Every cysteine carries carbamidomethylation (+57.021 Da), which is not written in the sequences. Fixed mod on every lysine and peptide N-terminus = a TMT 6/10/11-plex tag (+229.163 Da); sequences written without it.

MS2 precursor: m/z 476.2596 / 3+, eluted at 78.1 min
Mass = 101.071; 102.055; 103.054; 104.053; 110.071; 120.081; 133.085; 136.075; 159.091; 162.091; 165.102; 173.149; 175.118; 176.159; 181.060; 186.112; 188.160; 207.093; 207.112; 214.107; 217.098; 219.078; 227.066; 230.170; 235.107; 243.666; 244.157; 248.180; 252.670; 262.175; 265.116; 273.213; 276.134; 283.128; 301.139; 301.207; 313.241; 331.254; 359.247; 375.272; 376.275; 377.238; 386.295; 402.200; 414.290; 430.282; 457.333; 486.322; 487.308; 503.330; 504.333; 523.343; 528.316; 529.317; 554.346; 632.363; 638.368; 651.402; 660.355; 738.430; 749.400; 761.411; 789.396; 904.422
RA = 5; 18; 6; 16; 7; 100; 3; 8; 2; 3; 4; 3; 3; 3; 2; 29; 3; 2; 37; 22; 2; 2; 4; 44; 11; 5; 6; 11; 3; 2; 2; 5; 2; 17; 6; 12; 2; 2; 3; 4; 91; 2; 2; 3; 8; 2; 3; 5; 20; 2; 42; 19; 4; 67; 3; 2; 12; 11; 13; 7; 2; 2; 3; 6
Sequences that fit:
#1 ALDMEDFK, probability 0.99
PTMs: only the fixed ones; Chemical formula: C58[13C]8H105N11[15N]2O19S; Theoretical neutral mass: 1425.7579 Da; Precursor error: -0.7 ppm; Bond coverage: 7 of 7; Protein: Inter-alpha-trypsin inhibitor heavy chain 2 (ITIH2, A0AAA9RW75); Location: 232-239; Species: Bos taurus; Measured neutral mass: 1425.757 Da
Identified fragments: 102.06 is imm. E, 104.05 is imm. M, 120.08 is imm. F, 230.17 is cleaved tag, 262.18 is y2^2, 273.21 is a1, 301.21 is b1, 359.25 is y1-17, 376.28 is y1, 386.30 is a2, 414.29 is b2, 523.34 is y2, 529.32 is b3, 632.36 is a4, 638.37 is y3, 660.36 is b4, 749.40 is y4-18, 789.40 is b5, 904.42 is b6

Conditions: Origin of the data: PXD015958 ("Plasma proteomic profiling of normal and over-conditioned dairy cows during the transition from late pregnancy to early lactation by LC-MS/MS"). Source organism: Bos taurus. Digest: trypsin. The instrument was Q Exactive Plus.